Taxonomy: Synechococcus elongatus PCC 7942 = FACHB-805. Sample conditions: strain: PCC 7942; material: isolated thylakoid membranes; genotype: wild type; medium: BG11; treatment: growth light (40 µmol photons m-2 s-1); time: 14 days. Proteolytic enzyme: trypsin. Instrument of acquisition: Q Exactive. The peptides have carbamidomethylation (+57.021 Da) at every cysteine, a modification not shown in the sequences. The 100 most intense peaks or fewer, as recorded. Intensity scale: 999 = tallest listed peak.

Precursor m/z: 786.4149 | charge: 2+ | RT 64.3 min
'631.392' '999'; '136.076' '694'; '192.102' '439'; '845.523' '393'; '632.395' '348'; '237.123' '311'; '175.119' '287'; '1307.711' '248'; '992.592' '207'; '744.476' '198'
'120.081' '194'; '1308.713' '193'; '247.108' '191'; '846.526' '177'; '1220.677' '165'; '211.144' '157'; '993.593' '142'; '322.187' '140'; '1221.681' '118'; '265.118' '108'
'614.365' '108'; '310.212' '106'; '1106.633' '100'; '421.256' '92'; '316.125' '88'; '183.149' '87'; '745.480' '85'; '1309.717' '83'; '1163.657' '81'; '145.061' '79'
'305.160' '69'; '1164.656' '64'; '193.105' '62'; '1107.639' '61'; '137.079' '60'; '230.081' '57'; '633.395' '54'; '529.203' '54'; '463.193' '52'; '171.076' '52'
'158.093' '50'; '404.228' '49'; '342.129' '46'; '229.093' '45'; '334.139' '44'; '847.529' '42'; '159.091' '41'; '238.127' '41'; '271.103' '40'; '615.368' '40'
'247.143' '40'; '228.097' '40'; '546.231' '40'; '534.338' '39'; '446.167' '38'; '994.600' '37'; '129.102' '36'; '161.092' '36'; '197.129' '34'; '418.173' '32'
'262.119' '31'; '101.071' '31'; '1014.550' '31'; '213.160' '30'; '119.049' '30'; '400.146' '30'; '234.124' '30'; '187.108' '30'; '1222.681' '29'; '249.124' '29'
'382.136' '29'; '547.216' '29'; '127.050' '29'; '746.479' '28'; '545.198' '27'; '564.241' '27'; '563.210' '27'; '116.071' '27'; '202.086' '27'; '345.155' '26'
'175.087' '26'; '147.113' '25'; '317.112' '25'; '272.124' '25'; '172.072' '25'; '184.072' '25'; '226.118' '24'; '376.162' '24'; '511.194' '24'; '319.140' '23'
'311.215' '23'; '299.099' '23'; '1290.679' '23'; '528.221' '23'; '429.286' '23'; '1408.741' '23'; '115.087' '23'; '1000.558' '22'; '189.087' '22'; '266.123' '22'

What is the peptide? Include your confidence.
YTSGGNFTIPIVFR (99%)

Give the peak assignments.
mz,ion
631.392,y(5)
136.076,imm(Y)
845.523,y(7)
632.395,y(5) M+1
237.123,a(2)
175.119,y(1)
1307.711,y(12)
992.592,y(8)
744.476,y(6)
120.081,imm(F)
1308.713,y(12) M+1
247.108,b(2)-H2O
846.526,y(7) M+1
1220.677,y(11)
211.144,int IP
993.593,y(8) M+1
322.187,y(2)
1221.681,y(11) M+1
265.118,b(2)
614.365,y(5)-NH3
310.212,int PIV
1106.633,y(9)
421.256,y(3)
316.125,int SGGN
183.149,int IP-CO
745.480,y(6) M+1
1309.717,y(12) M+2
1163.657,y(10)
145.061,int SG
305.160,y(2)-NH3
1164.656,y(10) M+1
1107.639,y(9) M+1
137.079,imm(Y) M+1
633.395,y(5) M+2
171.076,int TS-H2O
158.093,y(1)-NH3
404.228,y(3)-NH3
229.093,int GGN
334.139,b(3)-H2O
847.529,y(7) M+2
238.127,a(2) M+1
615.368,y(5)-NH3 M+1
247.143,int VF
534.338,y(4)
994.600,y(8) M+2
161.092,int TS-CO
262.119,int NF
213.160,int IV
234.124,int NF-CO
1222.681,y(11) M+2
249.124,int FT
127.050,int SG-H2O
746.479,y(6) M+2
563.210,b(6)-NH3
172.072,int GN
376.162,int GGNF
319.140,int GNF
311.215,int PIV M+1
1290.679,y(12)-NH3
189.087,int TS
266.123,b(2) M+1

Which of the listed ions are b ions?
b2.